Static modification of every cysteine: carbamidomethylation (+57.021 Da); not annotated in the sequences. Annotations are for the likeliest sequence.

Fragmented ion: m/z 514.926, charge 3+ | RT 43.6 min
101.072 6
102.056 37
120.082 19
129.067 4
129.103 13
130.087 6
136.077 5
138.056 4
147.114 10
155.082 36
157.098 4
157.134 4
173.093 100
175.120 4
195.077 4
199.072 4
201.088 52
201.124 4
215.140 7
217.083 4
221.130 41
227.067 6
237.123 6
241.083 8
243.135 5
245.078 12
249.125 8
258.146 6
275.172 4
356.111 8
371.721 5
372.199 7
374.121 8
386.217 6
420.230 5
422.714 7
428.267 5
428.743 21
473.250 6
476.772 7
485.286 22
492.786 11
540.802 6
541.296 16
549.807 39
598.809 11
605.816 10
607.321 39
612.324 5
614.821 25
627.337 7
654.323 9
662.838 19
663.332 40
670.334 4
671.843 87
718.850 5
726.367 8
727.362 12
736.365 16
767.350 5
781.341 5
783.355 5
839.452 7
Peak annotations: 386.217 y3, 473.250 y4, 372.199 y6 2+, 428.743 y7 2+, 485.286 y8 2+, 549.807 y9 2+, 607.321 y10 2+, 671.843 y11 2+, 736.365 y12 2+, 201.088 b2, 612.324 y5-NH3, 726.367 y6-NH3, 839.452 y7-NH3, 420.230 y7-NH3 2+, 476.772 y8-NH3 2+, 540.802 y9-H2O 2+, 541.296 y9-NH3 2+, 598.809 y10-NH3 2+, 662.838 y11-H2O 2+, 663.332 y11-NH3 2+, 727.362 y12-H2O 2+, 173.093 a2, 215.140 EI-CO internal, 217.083 ED-CO internal, 227.067 ED-H2O internal, 243.135 EI internal, 245.078 ED internal, 356.111 EED-H2O internal, 374.121 EED internal, 102.056 imm(E)
Possible peptides:
#1 AEEDEILNRSPRN	99%
Mods: none
Neutral mass: 1541.756 Da

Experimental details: The sample under study is from Homo sapiens. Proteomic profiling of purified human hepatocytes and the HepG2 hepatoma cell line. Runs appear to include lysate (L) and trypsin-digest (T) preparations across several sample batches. Conditions of this sample: method: Q Exactive, LC-MS/MS. Precursor fragmentation: HCD.